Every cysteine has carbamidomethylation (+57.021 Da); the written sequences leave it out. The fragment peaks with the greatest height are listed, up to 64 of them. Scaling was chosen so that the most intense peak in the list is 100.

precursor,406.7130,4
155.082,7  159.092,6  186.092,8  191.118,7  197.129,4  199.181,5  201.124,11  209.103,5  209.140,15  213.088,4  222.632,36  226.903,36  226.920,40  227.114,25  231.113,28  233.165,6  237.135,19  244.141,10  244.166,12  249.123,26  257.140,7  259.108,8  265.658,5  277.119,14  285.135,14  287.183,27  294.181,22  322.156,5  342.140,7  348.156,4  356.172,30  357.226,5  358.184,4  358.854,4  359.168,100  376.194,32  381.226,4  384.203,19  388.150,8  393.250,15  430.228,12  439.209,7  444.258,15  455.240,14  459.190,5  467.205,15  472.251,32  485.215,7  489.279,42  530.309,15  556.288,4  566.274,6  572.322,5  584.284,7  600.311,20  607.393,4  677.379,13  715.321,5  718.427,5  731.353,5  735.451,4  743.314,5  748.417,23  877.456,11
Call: SRN(deam)IQFEAFHVFK
Estimated probability: 98%
Mods: deamidation on N3; Monoisotopic mass: 1622.8205 Da; Mass error: +1.5 ppm; Intensity explained: 44%; Backbone bonds with an ion: 10 of 12; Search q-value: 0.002
Labelled peaks: y3 2+ at 197.129, b2-NH3 at 227.114, b2 at 244.141, y4 2+ at 265.658, y2 at 294.181, b3-NH3 at 342.140, FEA internal at 348.156, AFH internal at 356.172, b3 at 359.168, FHV internal at 384.203, y3 at 393.250, y7-H2O 2+ at 430.228, a4 at 444.258, AFHV internal at 455.240, b4 at 472.251, EAFH internal at 485.215, y4 at 530.309, b5 at 600.311, y5 at 677.379, y6 at 748.417, y7 at 877.456

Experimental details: Digest: trypsin. Spectra were acquired by HCD fragmentation; the instrument was Orbitrap Exploris 480.